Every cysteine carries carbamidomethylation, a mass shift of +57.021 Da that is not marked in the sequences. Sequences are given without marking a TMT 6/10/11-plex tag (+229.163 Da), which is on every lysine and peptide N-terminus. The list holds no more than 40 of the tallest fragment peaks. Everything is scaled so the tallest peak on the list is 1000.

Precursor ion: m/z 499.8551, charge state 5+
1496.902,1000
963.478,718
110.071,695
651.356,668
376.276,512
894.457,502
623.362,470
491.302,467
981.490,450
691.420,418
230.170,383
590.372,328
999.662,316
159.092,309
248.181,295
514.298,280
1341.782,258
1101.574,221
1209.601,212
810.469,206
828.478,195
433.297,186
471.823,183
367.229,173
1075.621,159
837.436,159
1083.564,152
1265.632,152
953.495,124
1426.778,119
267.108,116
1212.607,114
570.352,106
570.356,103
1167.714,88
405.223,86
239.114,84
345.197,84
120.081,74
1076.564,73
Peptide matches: {"HFHWGSLDGQGSEHTVDK": 0.99}
Molecular formula: C105[13C]8H165N29[15N]2O33
Monoisotopic mass: 2494.2395 Da
Mass error: -0.2 ppm
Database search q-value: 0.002
Protein: Carbonic anhydrase 2 (CA2, P00918)
Taxon: Homo sapiens
Observed mass: 2494.239 Da
Peptide ends: one end was not made by the enzyme
Residues the ladder does not order: L7-D8, G9-Q10, G11-E13
Marked peaks:
1496.902,1000 [n/a]
963.478,718 [b6-18]
110.071,695 [imm H]
651.356,668 [b3]
376.276,512 [y1]
894.457,502 [b5]
623.362,470 [a3]
491.302,467 [y2]
981.490,450 [b6]
691.420,418 [y4]
230.170,383 [whole tag]
590.372,328 [y3]
999.662,316 [n/a]
159.092,309 [imm W]
248.181,295 [n/a]
514.298,280 [b2]
1341.782,258 [n/a]
1101.574,221 [y8]
1209.601,212 [b8]
810.469,206 [y5-18]
828.478,195 [y5]
433.297,186 [n/a]
471.823,183 [n/a]
367.229,173 [b1]
1075.621,159 [n/a]
837.436,159 [b4]
1083.564,152 [y8-18]
1265.632,152 [n/a]
953.495,124 [a6]
1426.778,119 [n/a]
267.108,116 [internal-EH]
1212.607,114 [y9-17]
570.352,106 [n/a]
570.356,103 [n/a]
1167.714,88 [n/a]
405.223,86 [n/a]
239.114,84 [internal-HT]
345.197,84 [n/a]
120.081,74 [imm F]
1076.564,73 [b7-18]

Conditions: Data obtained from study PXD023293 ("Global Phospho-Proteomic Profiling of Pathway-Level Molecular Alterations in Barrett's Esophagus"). This sample is of Homo sapiens origin. The sample: material: esophageal biopsy; multiplexed: Barrett's esophagus, paired adjacent normal and non-Barrett's control biopsies. The proteins had been digested by trypsin. The instrument in this experiment was Q Exactive HF-X. Fragment peaks have been charge-reduced to 1+ wherever their charge could be determined.